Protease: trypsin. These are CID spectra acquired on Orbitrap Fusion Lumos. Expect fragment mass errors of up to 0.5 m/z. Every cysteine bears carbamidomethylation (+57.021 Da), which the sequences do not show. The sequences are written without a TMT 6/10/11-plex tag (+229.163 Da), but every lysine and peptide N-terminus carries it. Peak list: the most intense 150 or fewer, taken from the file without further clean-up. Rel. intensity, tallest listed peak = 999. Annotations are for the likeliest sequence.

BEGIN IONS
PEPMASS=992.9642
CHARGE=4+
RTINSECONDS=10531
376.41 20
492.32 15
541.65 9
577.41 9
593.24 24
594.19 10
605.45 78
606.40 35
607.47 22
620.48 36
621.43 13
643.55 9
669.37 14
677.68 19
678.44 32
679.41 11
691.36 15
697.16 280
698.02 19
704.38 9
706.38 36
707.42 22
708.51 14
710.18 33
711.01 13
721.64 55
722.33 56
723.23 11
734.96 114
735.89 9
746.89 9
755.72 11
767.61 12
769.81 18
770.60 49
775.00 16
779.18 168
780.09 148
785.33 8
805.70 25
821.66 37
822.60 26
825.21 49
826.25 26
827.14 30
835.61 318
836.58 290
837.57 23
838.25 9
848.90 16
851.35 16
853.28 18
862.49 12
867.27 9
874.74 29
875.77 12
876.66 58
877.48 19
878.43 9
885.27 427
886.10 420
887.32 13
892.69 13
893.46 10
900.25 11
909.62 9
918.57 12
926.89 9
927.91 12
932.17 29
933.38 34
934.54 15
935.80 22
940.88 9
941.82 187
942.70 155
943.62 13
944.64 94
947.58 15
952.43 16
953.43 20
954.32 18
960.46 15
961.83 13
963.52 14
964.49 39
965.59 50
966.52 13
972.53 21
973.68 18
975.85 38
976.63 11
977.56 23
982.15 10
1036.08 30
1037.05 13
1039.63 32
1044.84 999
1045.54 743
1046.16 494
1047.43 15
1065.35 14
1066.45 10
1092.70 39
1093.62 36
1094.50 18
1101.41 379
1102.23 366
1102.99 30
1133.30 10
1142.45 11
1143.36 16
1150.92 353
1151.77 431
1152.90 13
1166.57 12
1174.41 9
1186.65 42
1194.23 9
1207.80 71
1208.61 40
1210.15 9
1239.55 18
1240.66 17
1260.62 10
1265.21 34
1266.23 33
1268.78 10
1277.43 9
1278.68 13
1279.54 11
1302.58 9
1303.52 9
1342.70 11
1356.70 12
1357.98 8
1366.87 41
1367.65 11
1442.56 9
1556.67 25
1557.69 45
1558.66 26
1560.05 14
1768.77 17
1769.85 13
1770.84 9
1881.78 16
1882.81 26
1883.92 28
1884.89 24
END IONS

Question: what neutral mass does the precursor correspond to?
Result 3967.828 Da; calc: (m/z − 1.00728) × 4.

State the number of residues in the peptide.
Number of residues: 30.

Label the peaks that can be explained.
605.45 [b3+]; 606.40 [b3+ isotope]; 697.16 [y16+++]; 706.38 [b4+]; 779.18 [b11++]; 835.61 [b5+ or b12++]; 932.17 [y14++]; 941.82 [b14++]; 964.49 [b6+]; 1044.84 [y16++]; 1101.41 [y17++]; 1150.92 [y18++]; 1556.67 [b11+]

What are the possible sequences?
  MMITEEQM(+15.99)DSDIVIPQDVTEDCGMAEHLEK: 90%
  M(+15.99)MITEEQMDSDIVIPQDVTEDCGMAEHLEK: 5%

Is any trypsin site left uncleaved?
There are none.

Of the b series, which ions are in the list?
b3, b4, b6, b11 and b14.